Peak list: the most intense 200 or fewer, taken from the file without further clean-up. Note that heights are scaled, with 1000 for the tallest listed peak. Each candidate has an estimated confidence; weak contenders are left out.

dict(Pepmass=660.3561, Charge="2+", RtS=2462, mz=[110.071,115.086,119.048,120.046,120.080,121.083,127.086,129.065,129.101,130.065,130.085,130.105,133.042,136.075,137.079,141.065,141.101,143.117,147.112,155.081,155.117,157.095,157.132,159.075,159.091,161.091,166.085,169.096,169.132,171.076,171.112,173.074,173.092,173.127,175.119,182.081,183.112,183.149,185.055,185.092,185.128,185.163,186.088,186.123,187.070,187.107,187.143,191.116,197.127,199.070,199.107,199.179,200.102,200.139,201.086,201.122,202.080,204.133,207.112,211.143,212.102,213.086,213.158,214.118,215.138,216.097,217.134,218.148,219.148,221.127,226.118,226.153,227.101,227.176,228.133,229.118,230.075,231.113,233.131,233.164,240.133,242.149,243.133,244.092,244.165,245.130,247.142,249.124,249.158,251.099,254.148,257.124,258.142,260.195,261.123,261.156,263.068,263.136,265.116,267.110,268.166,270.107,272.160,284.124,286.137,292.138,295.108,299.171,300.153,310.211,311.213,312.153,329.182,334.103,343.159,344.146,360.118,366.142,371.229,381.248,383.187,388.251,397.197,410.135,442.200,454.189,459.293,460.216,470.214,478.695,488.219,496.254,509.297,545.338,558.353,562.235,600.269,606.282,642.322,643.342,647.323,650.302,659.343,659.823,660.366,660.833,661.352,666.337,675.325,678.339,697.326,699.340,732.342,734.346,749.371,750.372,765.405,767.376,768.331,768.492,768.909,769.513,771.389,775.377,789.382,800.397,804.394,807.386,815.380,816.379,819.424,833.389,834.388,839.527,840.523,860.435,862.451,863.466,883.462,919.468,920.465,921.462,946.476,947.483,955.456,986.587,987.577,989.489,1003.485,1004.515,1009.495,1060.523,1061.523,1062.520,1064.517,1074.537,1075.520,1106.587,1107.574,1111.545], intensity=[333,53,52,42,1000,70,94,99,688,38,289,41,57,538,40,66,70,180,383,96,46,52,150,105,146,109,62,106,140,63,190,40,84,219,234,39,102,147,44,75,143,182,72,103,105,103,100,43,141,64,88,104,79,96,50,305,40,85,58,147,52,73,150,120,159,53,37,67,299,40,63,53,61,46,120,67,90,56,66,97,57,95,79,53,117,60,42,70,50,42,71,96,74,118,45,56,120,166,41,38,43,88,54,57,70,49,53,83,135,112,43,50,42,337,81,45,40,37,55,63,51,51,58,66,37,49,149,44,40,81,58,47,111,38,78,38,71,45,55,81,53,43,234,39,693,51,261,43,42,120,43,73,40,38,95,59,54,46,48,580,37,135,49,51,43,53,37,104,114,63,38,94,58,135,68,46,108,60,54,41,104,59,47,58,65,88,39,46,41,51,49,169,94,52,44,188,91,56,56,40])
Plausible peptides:
1. ADM(ox)FAPLVAQLK (prob. 0.99)
Formula: C60H98N14O17S
Calculated monoisotopic mass: 1318.6955 Da
Backbone bonds with an ion: 9 of 11
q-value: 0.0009
Peaks accounted for: 147.112 y1+, 260.195 y2+, 388.251 y3+, 459.293 y4+, 558.353 y5+, 768.492 y7+, 839.527 y8+, 986.587 y9+, 187.070 b2+, 334.103 b3+, 1060.523 b10+, 129.101 y1-H2O+, 130.085 y1-NH3+, 371.229 y3-NH3+, 270.107 b3-CH4SO+, 159.075 a2+, 299.171 int(VAQ), 310.211 int(PLV), 366.142 int(M(ox)FA), 381.248 int(APLV), 410.135 int(DM(ox)F), 120.080 imm(F), 121.083 imm(F) isotope, 130.105 y1-H2O+ isotope, 311.213 int(PLV) isotope, 840.523 y8+ isotope, 1061.523 b10+ isotope, 1062.520 b10+ 2nd isotope

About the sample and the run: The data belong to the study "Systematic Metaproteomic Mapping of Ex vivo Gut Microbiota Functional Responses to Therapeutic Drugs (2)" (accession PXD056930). Protease used: trypsin. Note that the data were acquired on Orbitrap Exploris 480 with HCD fragmentation.